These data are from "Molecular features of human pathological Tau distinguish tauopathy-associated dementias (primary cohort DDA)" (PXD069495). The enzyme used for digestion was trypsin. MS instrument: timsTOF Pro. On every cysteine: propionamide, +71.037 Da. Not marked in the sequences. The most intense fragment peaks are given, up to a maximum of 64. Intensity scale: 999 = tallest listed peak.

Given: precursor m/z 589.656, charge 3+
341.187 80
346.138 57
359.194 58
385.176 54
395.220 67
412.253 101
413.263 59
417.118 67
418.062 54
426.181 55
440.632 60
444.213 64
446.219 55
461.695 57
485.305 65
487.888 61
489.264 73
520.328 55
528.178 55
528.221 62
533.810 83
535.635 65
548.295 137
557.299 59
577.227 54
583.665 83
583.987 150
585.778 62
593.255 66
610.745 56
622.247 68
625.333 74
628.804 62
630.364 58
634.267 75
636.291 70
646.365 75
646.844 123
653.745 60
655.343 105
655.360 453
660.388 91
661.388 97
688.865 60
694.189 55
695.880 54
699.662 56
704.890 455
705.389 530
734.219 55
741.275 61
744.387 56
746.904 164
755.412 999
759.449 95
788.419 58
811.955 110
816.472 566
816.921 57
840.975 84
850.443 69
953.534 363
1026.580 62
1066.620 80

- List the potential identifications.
  SGLTVDQLHGVLSVWR
Chance of being right: 99%

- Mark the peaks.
  b4-H2O	341.19
b4	359.19
internal TVDQ	444.21
y9²⁺	533.81
p-NH3³⁺	583.99
y11-NH3²⁺	646.84
y11²⁺	655.36
y5	660.39
y12-H2O²⁺	695.88
y12²⁺	704.89
y12²⁺ 13C	705.39
y13-NH3²⁺	746.90
y13²⁺	755.41
y6	759.45
b15-NH3²⁺	788.42
y14²⁺	811.96
y7	816.47
y8	953.53
y9	1066.62

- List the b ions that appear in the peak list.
  b4.

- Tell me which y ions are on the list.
  y5, y6, y7, y8, y9, y11, y12, y13 and y14.

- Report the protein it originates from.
  Telomerase protein component 1 (TEP1, Q99973), residues 1424 to 1439.

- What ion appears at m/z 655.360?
  At m/z 655.360: y11²⁺, corresponding to the last 11 residues (DQLHGVLSVWR), charge 2+.